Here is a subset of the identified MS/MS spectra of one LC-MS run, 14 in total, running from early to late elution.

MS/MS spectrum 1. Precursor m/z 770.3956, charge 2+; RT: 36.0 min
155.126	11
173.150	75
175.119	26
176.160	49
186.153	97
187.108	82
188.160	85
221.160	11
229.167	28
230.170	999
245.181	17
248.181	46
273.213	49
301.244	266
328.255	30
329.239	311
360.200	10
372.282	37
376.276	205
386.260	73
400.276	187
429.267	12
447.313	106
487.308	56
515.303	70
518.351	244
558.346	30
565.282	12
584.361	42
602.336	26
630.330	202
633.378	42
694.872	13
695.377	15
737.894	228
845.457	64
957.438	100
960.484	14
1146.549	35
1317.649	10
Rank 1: (tmt)-VGEDM(ox)EDAAK(tmt) with an M+1 precursor, confident
Modified residues: a TMT 6/10/11-plex tag on the N-terminus, oxidation on M5 and a TMT 6/10/11-plex tag on K10
Chemical formula: C58[13C]8H109N13[15N]2O24S
Fragment matches:
155.126	11	n/a
173.150	75	n/a
175.119	26	n/a
176.160	49	n/a
186.153	97	n/a
187.108	82	n/a
188.160	85	n/a
221.160	11	n/a
229.167	28	n/a
230.170	999	tag ion
245.181	17	n/a
248.181	46	n/a
273.213	49	n/a
301.244	266	a1
328.255	30	n/a
329.239	311	b1
360.200	10	n/a
372.282	37	n/a
376.276	205	y1
386.260	73	b2
400.276	187	n/a
429.267	12	n/a
447.313	106	y2
487.308	56	a3
515.303	70	b3
518.351	244	y3
558.346	30	n/a
565.282	12	n/a
584.361	42	n/a
602.336	26	a4
630.330	202	b4
633.378	42	y4
694.872	13	n/a
695.377	15	n/a
737.894	228	prec-64^2+
845.457	64	y6-64
957.438	100	b7-64
960.484	14	y7-64
1146.549	35	y9-64
1317.649	10	n/a

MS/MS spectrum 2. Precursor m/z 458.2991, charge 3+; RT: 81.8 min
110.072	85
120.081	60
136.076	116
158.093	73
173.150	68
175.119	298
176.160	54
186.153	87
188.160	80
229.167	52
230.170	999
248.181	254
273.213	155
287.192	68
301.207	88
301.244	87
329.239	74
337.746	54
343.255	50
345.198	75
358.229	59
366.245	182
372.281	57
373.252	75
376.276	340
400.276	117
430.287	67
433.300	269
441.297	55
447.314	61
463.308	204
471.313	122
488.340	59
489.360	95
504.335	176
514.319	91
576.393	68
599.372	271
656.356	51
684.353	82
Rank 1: (tmt)-AVAQVAVGAK(tmt) with an M+1 precursor, confident
Modified residues: a TMT 6/10/11-plex tag on the N-terminus and a TMT 6/10/11-plex tag on K10
Chemical formula: C56[13C]8H112N14[15N]2O16
Fragment matches:
110.072	85	n/a
120.081	60	n/a
136.076	116	n/a
158.093	73	n/a
173.150	68	n/a
175.119	298	n/a
176.160	54	n/a
186.153	87	n/a
188.160	80	n/a
229.167	52	n/a
230.170	999	tag ion
248.181	254	n/a
273.213	155	a1
287.192	68	n/a
301.207	88	b1
301.244	87	n/a
329.239	74	n/a
337.746	54	n/a
343.255	50	n/a
345.198	75	n/a
358.229	59	n/a
366.245	182	n/a
372.281	57	a2
373.252	75	n/a
376.276	340	y1
400.276	117	b2
430.287	67	y2-17
433.300	269	n/a
441.297	55	n/a
447.314	61	y2
463.308	204	n/a
471.313	122	b3
488.340	59	n/a
489.360	95	n/a
504.335	176	y3
514.319	91	n/a
576.393	68	n/a
599.372	271	b4
656.356	51	n/a
684.353	82	n/a

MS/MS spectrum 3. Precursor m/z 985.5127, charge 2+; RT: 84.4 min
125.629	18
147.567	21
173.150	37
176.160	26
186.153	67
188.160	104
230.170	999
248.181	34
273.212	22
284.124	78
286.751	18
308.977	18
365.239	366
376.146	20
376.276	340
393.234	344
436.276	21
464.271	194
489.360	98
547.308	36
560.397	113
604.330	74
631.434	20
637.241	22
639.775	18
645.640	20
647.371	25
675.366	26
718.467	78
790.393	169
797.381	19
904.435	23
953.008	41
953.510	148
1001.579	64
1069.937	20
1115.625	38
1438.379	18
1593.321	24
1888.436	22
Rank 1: (tmt)-YAM(ox)GADGGPGESAALK(tmt) with an M+1 precursor, confident
Modified residues: a TMT 6/10/11-plex tag on the N-terminus, oxidation on M3 and a TMT 6/10/11-plex tag on K16
Chemical formula: C79[13C]8H139N19[15N]2O28S
Species: Emiliania huxleyi
Fragment matches:
125.629	18	n/a
147.567	21	n/a
173.150	37	n/a
176.160	26	n/a
186.153	67	n/a
188.160	104	n/a
230.170	999	tag ion
248.181	34	n/a
273.212	22	n/a
284.124	78	internal PGE
286.751	18	n/a
308.977	18	n/a
365.239	366	a1
376.146	20	n/a
376.276	340	y1
393.234	344	b1
436.276	21	a2
464.271	194	b2
489.360	98	y2
547.308	36	b3-64
560.397	113	y3
604.330	74	b4-64
631.434	20	y4
637.241	22	n/a
639.775	18	n/a
645.640	20	n/a
647.371	25	n/a
675.366	26	b5-64
718.467	78	y5
790.393	169	b6-64
797.381	19	n/a
904.435	23	b8-64
953.008	41	prec-64^2+
953.510	148	prec-64^2+ M+1
1001.579	64	y8
1069.937	20	n/a
1115.625	38	y10
1438.379	18	n/a
1593.321	24	n/a
1888.436	22	n/a

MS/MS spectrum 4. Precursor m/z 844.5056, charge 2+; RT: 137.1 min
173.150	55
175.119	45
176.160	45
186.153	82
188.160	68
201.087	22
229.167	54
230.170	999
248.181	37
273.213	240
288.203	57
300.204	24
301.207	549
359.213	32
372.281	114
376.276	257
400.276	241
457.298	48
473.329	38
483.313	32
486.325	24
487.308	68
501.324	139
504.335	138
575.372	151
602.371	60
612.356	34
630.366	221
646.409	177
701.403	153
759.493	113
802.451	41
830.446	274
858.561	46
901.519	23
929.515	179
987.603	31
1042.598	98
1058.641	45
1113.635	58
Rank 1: (tmt)-AVTEAEVLAAQK(tmt), confident
Modified residues: a TMT 6/10/11-plex tag on the N-terminus and a TMT 6/10/11-plex tag on K12
Chemical formula: C69[13C]8H132N16[15N]2O23
Fragment matches:
173.150	55	n/a
175.119	45	n/a
176.160	45	n/a
186.153	82	n/a
188.160	68	n/a
201.087	22	internal EA
229.167	54	n/a
230.170	999	tag ion
248.181	37	n/a
273.213	240	a1
288.203	57	n/a
300.204	24	n/a
301.207	549	b1
359.213	32	n/a
372.281	114	a2
376.276	257	y1
400.276	241	b2
457.298	48	n/a
473.329	38	a3
483.313	32	b3-18
486.325	24	y2-18
487.308	68	y2-17
501.324	139	b3
504.335	138	y2
575.372	151	y3
602.371	60	a4
612.356	34	b4-18
630.366	221	b4
646.409	177	y4
701.403	153	b5
759.493	113	y5
802.451	41	a6
830.446	274	b6
858.561	46	y6
901.519	23	a7
929.515	179	b7
987.603	31	y7
1042.598	98	b8
1058.641	45	y8
1113.635	58	b9

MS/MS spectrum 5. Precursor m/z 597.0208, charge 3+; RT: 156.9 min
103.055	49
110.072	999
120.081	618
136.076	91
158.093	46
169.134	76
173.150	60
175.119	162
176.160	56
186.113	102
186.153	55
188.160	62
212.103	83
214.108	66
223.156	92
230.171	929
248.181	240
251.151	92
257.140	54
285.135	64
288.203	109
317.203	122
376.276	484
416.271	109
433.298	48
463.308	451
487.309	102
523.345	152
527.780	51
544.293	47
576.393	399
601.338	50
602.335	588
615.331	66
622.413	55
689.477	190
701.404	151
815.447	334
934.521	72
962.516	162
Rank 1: (tmt)-SVADVNFHLISK(tmt) with an M+1 precursor, confident
Modified residues: a TMT 6/10/11-plex tag on the N-terminus and a TMT 6/10/11-plex tag on K12
Chemical formula: C76[13C]8H136N18[15N]2O22
Species: Emiliania huxleyi
Fragment matches:
103.055	49	n/a
110.072	999	imm(H)
120.081	618	imm(F)
136.076	91	n/a
158.093	46	n/a
169.134	76	n/a
173.150	60	n/a
175.119	162	n/a
176.160	56	n/a
186.113	102	n/a
186.153	55	n/a
188.160	62	n/a
212.103	83	n/a
214.108	66	n/a
223.156	92	y2-18^2+
230.171	929	tag ion
248.181	240	n/a
251.151	92	internal HL
257.140	54	internal FH-28
285.135	64	internal FH
288.203	109	n/a
317.203	122	b1
376.276	484	y1
416.271	109	b2
433.298	48	n/a
463.308	451	y2
487.309	102	b3
523.345	152	n/a
527.780	51	n/a
544.293	47	n/a
576.393	399	y3
601.338	50	n/a
602.335	588	b4
615.331	66	n/a
622.413	55	n/a
689.477	190	y4
701.404	151	b5
815.447	334	b6
934.521	72	a7
962.516	162	b7

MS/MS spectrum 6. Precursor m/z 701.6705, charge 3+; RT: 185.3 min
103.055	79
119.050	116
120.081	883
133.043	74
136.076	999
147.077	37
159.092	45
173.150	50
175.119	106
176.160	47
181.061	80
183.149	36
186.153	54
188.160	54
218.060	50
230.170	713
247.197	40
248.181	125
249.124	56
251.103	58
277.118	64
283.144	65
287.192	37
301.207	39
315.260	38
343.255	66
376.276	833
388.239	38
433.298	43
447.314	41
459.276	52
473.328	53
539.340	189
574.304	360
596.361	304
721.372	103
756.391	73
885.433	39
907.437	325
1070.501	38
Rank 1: (tmt)-GTADFADYFEC(cam)GYK(tmt) with an M+1 precursor, confident
Modified residues: a TMT 6/10/11-plex tag on the N-terminus, carbamidomethylation on C11 and a TMT 6/10/11-plex tag on K14
Chemical formula: C90[13C]8H138N18[15N]2O29S
Fragment matches:
103.055	79	n/a
119.050	116	n/a
120.081	883	imm(F)
133.043	74	imm(C(cam))
136.076	999	imm(Y)
147.077	37	n/a
159.092	45	n/a
173.150	50	n/a
175.119	106	n/a
176.160	47	n/a
181.061	80	n/a
183.149	36	n/a
186.153	54	n/a
188.160	54	n/a
218.060	50	internal C(cam)G
230.170	713	tag ion
247.197	40	n/a
248.181	125	n/a
249.124	56	internal FE-28
251.103	58	n/a
277.118	64	internal FE
283.144	65	n/a
287.192	37	b1
301.207	39	n/a
315.260	38	n/a
343.255	66	n/a
376.276	833	y1
388.239	38	b2
433.298	43	n/a
447.314	41	n/a
459.276	52	b3
473.328	53	n/a
539.340	189	y2
574.304	360	b4
596.361	304	y3
721.372	103	b5
756.391	73	y4
885.433	39	y5
907.437	325	b7
1070.501	38	b8

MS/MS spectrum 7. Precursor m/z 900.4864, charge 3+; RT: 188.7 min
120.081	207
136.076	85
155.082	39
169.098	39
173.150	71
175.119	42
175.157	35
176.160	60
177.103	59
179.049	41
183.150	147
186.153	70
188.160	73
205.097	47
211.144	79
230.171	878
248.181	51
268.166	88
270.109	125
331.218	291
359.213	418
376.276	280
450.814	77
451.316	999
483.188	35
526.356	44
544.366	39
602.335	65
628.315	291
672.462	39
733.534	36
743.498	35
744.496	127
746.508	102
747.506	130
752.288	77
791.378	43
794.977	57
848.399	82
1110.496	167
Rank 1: (tmt)-EPGDYGFDPLGFASDPAK(tmt)K(tmt) with an M+1 precursor, probable
Modified residues: a TMT 6/10/11-plex tag on the N-terminus, a TMT 6/10/11-plex tag on K18 and a TMT 6/10/11-plex tag on K19
Chemical formula: C116[13C]12H191N24[15N]3O36
Fragment matches:
120.081	207	imm(F)
136.076	85	imm(Y)
155.082	39	internal PG
169.098	39	internal PA
173.150	71	n/a
175.119	42	n/a
175.157	35	n/a
176.160	60	n/a
177.103	59	internal GF-28
179.049	41	n/a
183.150	147	internal PL-28
186.153	70	n/a
188.160	73	n/a
205.097	47	internal GF
211.144	79	internal PL
230.171	878	tag ion
248.181	51	n/a
268.166	88	internal PLG
270.109	125	internal PGD
331.218	291	a1
359.213	418	b1
376.276	280	y1
450.814	77	n/a
451.316	999	y4^2+
483.188	35	internal DYGF
526.356	44	internal PAK(tmt)
544.366	39	n/a
602.335	65	n/a
628.315	291	b4
672.462	39	n/a
733.534	36	y2
743.498	35	n/a
744.496	127	n/a
746.508	102	n/a
747.506	130	n/a
752.288	77	n/a
791.378	43	b5
794.977	57	y11^2+
848.399	82	b6
1110.496	167	b8

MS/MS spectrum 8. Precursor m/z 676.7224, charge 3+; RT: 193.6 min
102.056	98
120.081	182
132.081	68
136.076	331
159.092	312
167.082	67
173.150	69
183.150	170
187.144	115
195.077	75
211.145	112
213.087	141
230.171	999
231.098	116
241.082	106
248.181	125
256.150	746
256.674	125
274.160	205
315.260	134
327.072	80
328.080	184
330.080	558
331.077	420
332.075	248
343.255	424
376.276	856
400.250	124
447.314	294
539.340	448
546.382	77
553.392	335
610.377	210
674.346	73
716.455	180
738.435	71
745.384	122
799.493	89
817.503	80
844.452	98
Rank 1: (tmt)-LPLYTEETLQAYK(tmt) with an M+1 precursor, confident
Modified residues: a TMT 6/10/11-plex tag on the N-terminus and a TMT 6/10/11-plex tag on K13
Chemical formula: C89[13C]8H153N17[15N]2O27
Fragment matches:
102.056	98	imm(E)
120.081	182	n/a
132.081	68	n/a
136.076	331	imm(Y)
159.092	312	n/a
167.082	67	n/a
173.150	69	n/a
183.150	170	n/a
187.144	115	n/a
195.077	75	n/a
211.145	112	n/a
213.087	141	n/a
230.171	999	tag ion
231.098	116	n/a
241.082	106	n/a
248.181	125	n/a
256.150	746	n/a
256.674	125	n/a
274.160	205	n/a
315.260	134	a1
327.072	80	n/a
328.080	184	n/a
330.080	558	n/a
331.077	420	n/a
332.075	248	n/a
343.255	424	b1
376.276	856	y1
400.250	124	n/a
447.314	294	n/a
539.340	448	y2
546.382	77	n/a
553.392	335	b3
610.377	210	y3
674.346	73	n/a
716.455	180	b4
738.435	71	y4
745.384	122	n/a
799.493	89	b5-18
817.503	80	b5
844.452	98	n/a

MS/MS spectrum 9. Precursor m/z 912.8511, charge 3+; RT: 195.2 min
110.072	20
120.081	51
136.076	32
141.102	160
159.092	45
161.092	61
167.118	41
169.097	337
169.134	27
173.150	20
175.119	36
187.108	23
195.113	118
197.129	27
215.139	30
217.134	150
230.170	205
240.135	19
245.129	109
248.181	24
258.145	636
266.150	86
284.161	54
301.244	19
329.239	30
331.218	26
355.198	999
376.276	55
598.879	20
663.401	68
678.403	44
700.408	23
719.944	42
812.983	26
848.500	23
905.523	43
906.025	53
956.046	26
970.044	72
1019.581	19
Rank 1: (tmt)-K(tmt)RQPVEEIWANEVPFVPPAA with an M+1 precursor, confident
Modified residues: a TMT 6/10/11-plex tag on the N-terminus and a TMT 6/10/11-plex tag on K1
Chemical formula: C122[13C]8H201N29[15N]2O33
Fragment matches:
110.072	20	n/a
120.081	51	imm(F)
136.076	32	n/a
141.102	160	internal PA-28
159.092	45	imm(W)
161.092	61	y2
167.118	41	internal PP-28
169.097	337	internal PA
169.134	27	internal PV-28
173.150	20	n/a
175.119	36	n/a
187.108	23	n/a
195.113	118	internal PP
197.129	27	internal PV
215.139	30	n/a
217.134	150	internal PF-28
230.170	205	tag ion
240.135	19	y3-18
245.129	109	internal PF
248.181	24	n/a
258.145	636	y3
266.150	86	internal PPA
284.161	54	n/a
301.244	19	n/a
329.239	30	n/a
331.218	26	n/a
355.198	999	y4
376.276	55	n/a
598.879	20	b6^2+
663.401	68	b7^2+
678.403	44	n/a
700.408	23	n/a
719.944	42	b8^2+
812.983	26	b9^2+
848.500	23	b10^2+
905.523	43	b11^2+
906.025	53	b11^2+ M+1
956.046	26	n/a
970.044	72	b12^2+
1019.581	19	b13^2+

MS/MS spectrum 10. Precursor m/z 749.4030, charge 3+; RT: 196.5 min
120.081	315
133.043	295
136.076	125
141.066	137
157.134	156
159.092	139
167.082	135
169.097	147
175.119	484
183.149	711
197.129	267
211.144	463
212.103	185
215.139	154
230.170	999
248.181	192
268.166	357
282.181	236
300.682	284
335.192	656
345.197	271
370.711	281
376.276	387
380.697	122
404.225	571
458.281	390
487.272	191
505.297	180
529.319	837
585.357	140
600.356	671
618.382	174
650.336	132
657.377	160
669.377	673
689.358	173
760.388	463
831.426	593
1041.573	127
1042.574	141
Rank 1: (tmt)-DLAAC(cam)ALTASPLAAAVDTQR with an M+2 precursor, confident
Modified residues: a TMT 6/10/11-plex tag on the N-terminus and carbamidomethylation on C5
Chemical formula: C92[13C]4H163N26[15N]O32S
Species: Emiliania huxleyi
Fragment matches:
120.081	315	n/a
133.043	295	imm(C(cam))
136.076	125	n/a
141.066	137	n/a
157.134	156	n/a
159.092	139	n/a
167.082	135	n/a
169.097	147	n/a
175.119	484	y1
183.149	711	n/a
197.129	267	n/a
211.144	463	n/a
212.103	185	n/a
215.139	154	n/a
230.170	999	tag ion
248.181	192	n/a
268.166	357	n/a
282.181	236	internal PLA
300.682	284	n/a
335.192	656	n/a
345.197	271	b1
370.711	281	n/a
376.276	387	n/a
380.697	122	y7^2+
404.225	571	y3
458.281	390	b2
487.272	191	n/a
505.297	180	n/a
529.319	837	b3
585.357	140	n/a
600.356	671	b4
618.382	174	n/a
650.336	132	n/a
657.377	160	n/a
669.377	673	n/a
689.358	173	y6
760.388	463	b5
831.426	593	b6
1041.573	127	y10
1042.574	141	y10 M+1

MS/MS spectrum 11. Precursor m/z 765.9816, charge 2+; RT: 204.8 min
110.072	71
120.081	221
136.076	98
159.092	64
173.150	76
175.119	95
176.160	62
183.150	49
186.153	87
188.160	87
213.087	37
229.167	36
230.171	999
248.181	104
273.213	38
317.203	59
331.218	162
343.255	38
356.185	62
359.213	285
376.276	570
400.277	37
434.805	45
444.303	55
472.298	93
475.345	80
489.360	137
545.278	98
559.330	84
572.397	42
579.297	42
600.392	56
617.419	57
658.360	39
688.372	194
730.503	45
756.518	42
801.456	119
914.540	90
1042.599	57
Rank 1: (tmt)-ELSELLQLK(tmt), confident
Modified residues: a TMT 6/10/11-plex tag on the N-terminus and a TMT 6/10/11-plex tag on K9
Chemical formula: C64[13C]8H125N13[15N]2O20
Fragment matches:
110.072	71	n/a
120.081	221	n/a
136.076	98	n/a
159.092	64	n/a
173.150	76	n/a
175.119	95	n/a
176.160	62	n/a
183.150	49	n/a
186.153	87	n/a
188.160	87	n/a
213.087	37	n/a
229.167	36	n/a
230.171	999	tag ion
248.181	104	n/a
273.213	38	n/a
317.203	59	n/a
331.218	162	a1
343.255	38	n/a
356.185	62	n/a
359.213	285	b1
376.276	570	y1
400.277	37	n/a
434.805	45	n/a
444.303	55	a2
472.298	93	b2
475.345	80	n/a
489.360	137	y2
545.278	98	n/a
559.330	84	b3
572.397	42	n/a
579.297	42	n/a
600.392	56	y3-17
617.419	57	y3
658.360	39	n/a
688.372	194	b4
730.503	45	y4
756.518	42	n/a
801.456	119	b5
914.540	90	b6
1042.599	57	b7

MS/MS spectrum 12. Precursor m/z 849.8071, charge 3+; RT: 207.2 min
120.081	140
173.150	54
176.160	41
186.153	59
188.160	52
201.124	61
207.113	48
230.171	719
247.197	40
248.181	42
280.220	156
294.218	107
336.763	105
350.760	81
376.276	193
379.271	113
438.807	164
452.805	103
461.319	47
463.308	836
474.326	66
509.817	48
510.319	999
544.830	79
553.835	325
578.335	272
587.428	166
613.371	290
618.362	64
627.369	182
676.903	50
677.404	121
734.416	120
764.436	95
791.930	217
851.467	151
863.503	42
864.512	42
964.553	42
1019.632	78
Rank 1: (tmt)-K(tmt)IGFDSFVDDLSSVDSK(tmt) with an M+1 precursor, confident
Modified residues: a TMT 6/10/11-plex tag on the N-terminus, a TMT 6/10/11-plex tag on K1 and a TMT 6/10/11-plex tag on K17
Chemical formula: C106[13C]12H187N22[15N]3O36
Fragment matches:
120.081	140	imm(F)
173.150	54	n/a
176.160	41	n/a
186.153	59	n/a
188.160	52	n/a
201.124	61	internal LS
207.113	48	n/a
230.171	719	tag ion
247.197	40	n/a
248.181	42	n/a
280.220	156	n/a
294.218	107	b1^2+
336.763	105	n/a
350.760	81	b2^2+
376.276	193	y1
379.271	113	b3^2+
438.807	164	n/a
452.805	103	b4^2+
461.319	47	n/a
463.308	836	y2
474.326	66	n/a
509.817	48	n/a
510.319	999	b5^2+
544.830	79	b6-18^2+
553.835	325	b6^2+
578.335	272	y3
587.428	166	b1
613.371	290	n/a
618.362	64	b7-18^2+
627.369	182	b7^2+
676.903	50	b8^2+
677.404	121	y4
734.416	120	b9^2+
764.436	95	y5
791.930	217	b10^2+
851.467	151	y6
863.503	42	n/a
864.512	42	n/a
964.553	42	y7
1019.632	78	b5

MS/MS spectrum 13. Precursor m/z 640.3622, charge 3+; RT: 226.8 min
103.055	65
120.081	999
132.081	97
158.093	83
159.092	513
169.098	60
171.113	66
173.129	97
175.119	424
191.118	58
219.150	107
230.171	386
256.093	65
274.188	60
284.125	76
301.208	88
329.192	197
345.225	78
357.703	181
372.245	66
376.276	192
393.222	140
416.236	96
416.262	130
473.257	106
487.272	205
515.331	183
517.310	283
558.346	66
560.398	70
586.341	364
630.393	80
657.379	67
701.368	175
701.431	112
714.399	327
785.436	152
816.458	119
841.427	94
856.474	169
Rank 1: (tmt)-ADGLAGAAFVDSVVAAVR with an M+1 precursor, confident
Modified residues: a TMT 6/10/11-plex tag on the N-terminus
Chemical formula: C82[13C]4H141N22[15N]O26
Fragment matches:
103.055	65	n/a
120.081	999	imm(F)
132.081	97	n/a
158.093	83	y1-17
159.092	513	n/a
169.098	60	n/a
171.113	66	internal GL
173.129	97	n/a
175.119	424	y1
191.118	58	n/a
219.150	107	n/a
230.171	386	tag ion
256.093	65	n/a
274.188	60	y2
284.125	76	n/a
301.208	88	b1
329.192	197	n/a
345.225	78	y3
357.703	181	n/a
372.245	66	n/a
376.276	192	n/a
393.222	140	n/a
416.236	96	b2
416.262	130	y4
473.257	106	b3
487.272	205	n/a
515.331	183	y5
517.310	283	n/a
558.346	66	a4
560.398	70	n/a
586.341	364	b4
630.393	80	n/a
657.379	67	b5
701.368	175	n/a
701.431	112	y7
714.399	327	b6
785.436	152	b7
816.458	119	y8
841.427	94	n/a
856.474	169	b8

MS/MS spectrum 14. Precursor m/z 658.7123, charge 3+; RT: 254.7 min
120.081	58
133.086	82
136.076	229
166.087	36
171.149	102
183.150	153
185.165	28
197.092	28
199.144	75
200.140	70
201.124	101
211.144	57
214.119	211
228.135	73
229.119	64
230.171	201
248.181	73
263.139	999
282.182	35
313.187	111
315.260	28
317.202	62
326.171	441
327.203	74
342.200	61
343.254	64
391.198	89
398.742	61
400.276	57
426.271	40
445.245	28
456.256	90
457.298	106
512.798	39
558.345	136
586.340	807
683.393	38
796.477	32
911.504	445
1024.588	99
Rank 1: (tmt)-LGGEPIDLVVVNLYPF, confident
Modified residues: a TMT 6/10/11-plex tag on the N-terminus
Chemical formula: C92[13C]4H149N18[15N]O25
Species: Emiliania huxleyi
Fragment matches:
120.081	58	imm(F)
133.086	82	n/a
136.076	229	imm(Y)
166.087	36	y1
171.149	102	internal VV-28
183.150	153	internal PI-28
185.165	28	n/a
197.092	28	n/a
199.144	75	internal VV
200.140	70	internal NL-28
201.124	101	internal ID-28
211.144	57	internal PI
214.119	211	internal VN
228.135	73	internal NL
229.119	64	internal ID
230.171	201	tag ion
248.181	73	n/a
263.139	999	y2
282.182	35	n/a
313.187	111	internal VVN
315.260	28	a1
317.202	62	n/a
326.171	441	internal PID
327.203	74	internal VNL
342.200	61	internal IDL
343.254	64	b1
391.198	89	internal NLY
398.742	61	n/a
400.276	57	b2
426.271	40	internal VVNL
445.245	28	n/a
456.256	90	n/a
457.298	106	b3
512.798	39	n/a
558.345	136	a4
586.340	807	b4
683.393	38	b5
796.477	32	b6
911.504	445	b7
1024.588	99	b8

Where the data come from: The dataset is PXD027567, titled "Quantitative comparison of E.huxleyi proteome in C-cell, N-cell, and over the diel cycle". Taxon: Emiliania huxleyi. The digestion used trypsin. Fragmentation by HCD; spectra measured on Q Exactive HF.